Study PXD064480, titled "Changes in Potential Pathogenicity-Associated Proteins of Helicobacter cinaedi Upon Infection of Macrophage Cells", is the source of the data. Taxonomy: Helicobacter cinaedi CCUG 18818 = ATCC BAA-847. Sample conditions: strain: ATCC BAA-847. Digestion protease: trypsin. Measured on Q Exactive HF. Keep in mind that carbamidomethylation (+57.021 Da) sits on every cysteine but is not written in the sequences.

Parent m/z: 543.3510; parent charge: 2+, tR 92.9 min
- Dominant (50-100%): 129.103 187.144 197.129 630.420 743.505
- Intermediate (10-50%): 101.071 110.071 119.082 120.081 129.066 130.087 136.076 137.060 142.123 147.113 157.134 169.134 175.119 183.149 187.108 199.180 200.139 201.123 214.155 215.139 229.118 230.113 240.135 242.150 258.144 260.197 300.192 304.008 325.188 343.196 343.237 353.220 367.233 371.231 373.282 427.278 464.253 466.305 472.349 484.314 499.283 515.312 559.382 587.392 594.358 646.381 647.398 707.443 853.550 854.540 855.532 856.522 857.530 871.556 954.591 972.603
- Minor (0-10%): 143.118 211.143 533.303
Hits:
1) ITQIASVLLK	99%
Modifications: none
Monoisotopic mass: 1084.6856 Da
Precursor error: +1.7 ppm
Share of listed intensity explained: 63%
Cleavages seen: 9 of 9
Peaks accounted for:
* 630.420 = y6
* 743.505 = y7
* 187.144 = a2
* 129.103 = y1-H2O
* 197.129 = b2-H2O
* 147.113 = y1
* 230.113 = int(TQ)
* 427.278 = y8-H2O++
* 559.382 = y5
* 871.556 = y8
* 215.139 = b2
* 371.231 = int(IASV)
* 260.197 = y2
* 325.188 = b3-H2O
* 854.540 = y8-NH3
* 373.282 = y3
* 972.603 = y9
* 101.071 = Q immonium
* 214.155 = int(QI-CO)
* 240.135 = int(ASV-H2O)
* 130.087 = y1-NH3
* 242.150 = int(QI)
* 472.349 = y4
* 343.196 = b3
* 954.591 = y9-H2O
* 258.144 = int(ASV)
* 853.550 = y8-H2O
* 187.108 = int(SV)
* 300.192 = int(SVL)